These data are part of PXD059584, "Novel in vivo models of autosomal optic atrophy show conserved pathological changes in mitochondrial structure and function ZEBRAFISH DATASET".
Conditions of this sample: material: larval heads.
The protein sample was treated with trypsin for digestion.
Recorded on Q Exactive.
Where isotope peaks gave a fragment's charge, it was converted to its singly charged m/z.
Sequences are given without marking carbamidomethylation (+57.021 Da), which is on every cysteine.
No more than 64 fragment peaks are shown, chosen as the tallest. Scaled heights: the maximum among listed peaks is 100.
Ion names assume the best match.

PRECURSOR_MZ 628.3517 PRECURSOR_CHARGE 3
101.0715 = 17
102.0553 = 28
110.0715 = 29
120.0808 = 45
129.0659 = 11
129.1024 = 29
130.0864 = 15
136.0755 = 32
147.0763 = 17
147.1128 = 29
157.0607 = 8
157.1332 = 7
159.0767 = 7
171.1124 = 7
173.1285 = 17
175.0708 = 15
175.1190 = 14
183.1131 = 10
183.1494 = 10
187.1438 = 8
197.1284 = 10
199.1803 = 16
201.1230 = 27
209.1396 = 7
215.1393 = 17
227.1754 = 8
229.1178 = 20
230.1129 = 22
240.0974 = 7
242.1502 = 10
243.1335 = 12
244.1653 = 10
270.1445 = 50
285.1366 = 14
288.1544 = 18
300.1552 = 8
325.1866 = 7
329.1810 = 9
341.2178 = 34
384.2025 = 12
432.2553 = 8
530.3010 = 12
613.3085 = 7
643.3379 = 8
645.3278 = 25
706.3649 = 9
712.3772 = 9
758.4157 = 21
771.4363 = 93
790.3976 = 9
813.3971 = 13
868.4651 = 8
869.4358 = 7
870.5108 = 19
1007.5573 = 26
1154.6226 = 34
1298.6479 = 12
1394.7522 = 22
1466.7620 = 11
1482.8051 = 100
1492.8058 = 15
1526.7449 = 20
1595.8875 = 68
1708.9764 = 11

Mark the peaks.
147.1128 y1 | 432.2553 y3 | 771.4363 y6 | 870.5108 y7 | 1007.5573 y8 | 1154.6226 y9 | 1482.8051 y12 | 1595.8875 y13 | 1708.9764 y14 | 175.0708 b2 | 288.1544 b3 | 129.1024 y1-H2O | 130.0864 y1-NH3 | 329.1810 y5-NH3 2+ | 157.0607 b2-H2O | 270.1445 b3-H2O | 712.3772 b7-NH3 | 147.0763 a2 | 173.1285 internal SI-CO | 183.1131 internal SI-H2O | 187.1438 internal IT-CO | 197.1284 internal VP | 199.1803 internal II-CO | 201.1230 internal SI | 215.1393 internal IT | 227.1754 internal II | 230.1129 internal TQ | 243.1335 internal LE | 285.1366 internal FH | 384.2025 internal VFH | 101.0715 immonium Q | 102.0553 immonium E | 110.0715 immonium H | 120.0808 immonium F

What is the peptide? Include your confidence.
SSIITQVFHVPLEERK
How sure: 99%

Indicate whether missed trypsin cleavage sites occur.
The sequence shows 1: after R15.